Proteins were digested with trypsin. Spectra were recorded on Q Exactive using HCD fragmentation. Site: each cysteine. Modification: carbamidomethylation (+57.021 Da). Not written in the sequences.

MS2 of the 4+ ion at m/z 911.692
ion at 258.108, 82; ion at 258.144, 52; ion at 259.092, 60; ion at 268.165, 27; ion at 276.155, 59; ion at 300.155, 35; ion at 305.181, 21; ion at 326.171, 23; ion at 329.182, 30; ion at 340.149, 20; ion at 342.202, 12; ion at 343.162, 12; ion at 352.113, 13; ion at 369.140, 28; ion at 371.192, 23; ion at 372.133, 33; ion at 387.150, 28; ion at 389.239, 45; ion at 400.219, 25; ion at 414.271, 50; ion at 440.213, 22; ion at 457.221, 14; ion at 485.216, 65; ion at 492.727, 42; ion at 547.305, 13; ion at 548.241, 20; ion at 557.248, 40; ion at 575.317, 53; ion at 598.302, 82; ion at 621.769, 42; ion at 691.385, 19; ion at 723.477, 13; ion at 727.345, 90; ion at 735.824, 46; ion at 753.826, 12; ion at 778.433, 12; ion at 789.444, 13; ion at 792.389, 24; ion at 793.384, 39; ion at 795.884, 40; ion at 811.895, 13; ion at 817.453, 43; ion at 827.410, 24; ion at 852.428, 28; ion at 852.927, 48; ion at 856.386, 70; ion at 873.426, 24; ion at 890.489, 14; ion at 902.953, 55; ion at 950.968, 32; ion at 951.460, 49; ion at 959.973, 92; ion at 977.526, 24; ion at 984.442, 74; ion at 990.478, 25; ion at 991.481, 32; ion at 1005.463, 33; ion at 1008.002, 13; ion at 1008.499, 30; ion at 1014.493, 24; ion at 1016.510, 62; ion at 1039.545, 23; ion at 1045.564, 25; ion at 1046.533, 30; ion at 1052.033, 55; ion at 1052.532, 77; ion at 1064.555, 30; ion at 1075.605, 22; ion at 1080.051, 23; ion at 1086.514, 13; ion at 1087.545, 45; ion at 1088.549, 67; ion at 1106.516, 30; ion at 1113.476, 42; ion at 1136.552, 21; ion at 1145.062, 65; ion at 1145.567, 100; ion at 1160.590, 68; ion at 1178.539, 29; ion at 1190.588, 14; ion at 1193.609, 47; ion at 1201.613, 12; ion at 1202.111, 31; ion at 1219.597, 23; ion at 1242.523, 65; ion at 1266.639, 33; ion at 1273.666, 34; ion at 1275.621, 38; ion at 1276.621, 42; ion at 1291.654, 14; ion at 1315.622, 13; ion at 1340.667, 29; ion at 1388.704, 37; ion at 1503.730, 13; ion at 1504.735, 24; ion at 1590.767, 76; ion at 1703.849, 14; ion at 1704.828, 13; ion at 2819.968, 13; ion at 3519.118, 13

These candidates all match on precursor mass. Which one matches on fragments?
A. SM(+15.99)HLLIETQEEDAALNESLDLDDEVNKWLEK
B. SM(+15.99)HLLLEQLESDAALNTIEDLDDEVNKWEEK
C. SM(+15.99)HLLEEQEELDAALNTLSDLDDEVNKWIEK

Candidate C: SM(+15.99)HLLEEQEELDAALNTLSDLDDEVNKWIEK.

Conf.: 0.99
Ions assigned:
ion	m/z
internal EQ	258.11
y2-H2O	258.14
internal EE	259.09
y2	276.16
internal LDA	300.16
internal LNT	329.18
internal EVN	343.16
internal EEQ-H2O	369.14
internal LDAA	371.19
b3	372.13
internal EEQ	387.15
y3	389.24
internal ALNT	400.22
a4	457.22
b4	485.22
b8^2	492.73
b9-H2O^2	548.24
b9^2	557.25
y4	575.32
b5	598.30
b10^2	621.77
b6	727.35
b12^2	735.82
b7-CH4SO	792.39
y13^2	795.88
y6	817.45
y14^2	852.43
y14^2 13C	852.93
b7	856.39
y15^2	902.95
y16-H2O^2	950.97
y16-NH3^2	951.46
y16^2	959.97
b8	984.44
y17-NH3^2	1008.00
y17-NH3^2 13C	1008.50
y17^2	1016.51
y8	1045.56
y18^2	1052.03
y18^2 13C	1052.53
y19^2	1087.55
b9	1113.48
y20-NH3^2	1136.55
y20^2	1145.06
y20^2 13C	1145.57
y9	1160.59
y21^2	1201.61
y21^2 13C	1202.11
b10	1242.52
y10	1275.62
y10 13C	1276.62
y11	1388.70
y12	1503.73
y12 13C	1504.74
y13	1590.77
y14	1703.85